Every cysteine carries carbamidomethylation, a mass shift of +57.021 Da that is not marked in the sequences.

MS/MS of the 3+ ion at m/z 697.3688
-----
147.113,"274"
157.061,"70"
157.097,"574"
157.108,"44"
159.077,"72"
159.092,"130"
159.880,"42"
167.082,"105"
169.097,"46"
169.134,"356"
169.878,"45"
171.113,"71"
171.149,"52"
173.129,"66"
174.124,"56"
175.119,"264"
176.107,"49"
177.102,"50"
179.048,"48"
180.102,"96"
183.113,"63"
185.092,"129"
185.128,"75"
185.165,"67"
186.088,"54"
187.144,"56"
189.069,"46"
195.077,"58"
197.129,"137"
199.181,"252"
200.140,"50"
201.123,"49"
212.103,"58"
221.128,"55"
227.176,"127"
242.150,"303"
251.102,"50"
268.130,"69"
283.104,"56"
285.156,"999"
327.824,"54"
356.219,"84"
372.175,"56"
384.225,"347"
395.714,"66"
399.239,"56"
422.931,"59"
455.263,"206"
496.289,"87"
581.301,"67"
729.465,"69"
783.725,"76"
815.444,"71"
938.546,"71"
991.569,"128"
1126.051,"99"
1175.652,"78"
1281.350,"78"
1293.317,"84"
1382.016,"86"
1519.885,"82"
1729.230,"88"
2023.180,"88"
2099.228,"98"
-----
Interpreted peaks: b2 = 285.156, b1 = 157.097, b3 = 384.225, int ALG = 242.150, y1 = 175.119, b4 = 455.263, y10 = 991.569, y10^2 = 496.289, y12 = 1175.652, b2-NH3 = 268.130, b6-H2O = 581.301, y8^2 = 399.239, y1-H2O = 157.108
Leading candidate: (carb)-LQVASGMANPSPPVGPALGQR
How sure: 40%
Competing matches: n/a

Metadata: Biological source: Vibrio anguillarum. Digestion protease: trypsin. Data were collected with HCD fragmentation on Q Exactive.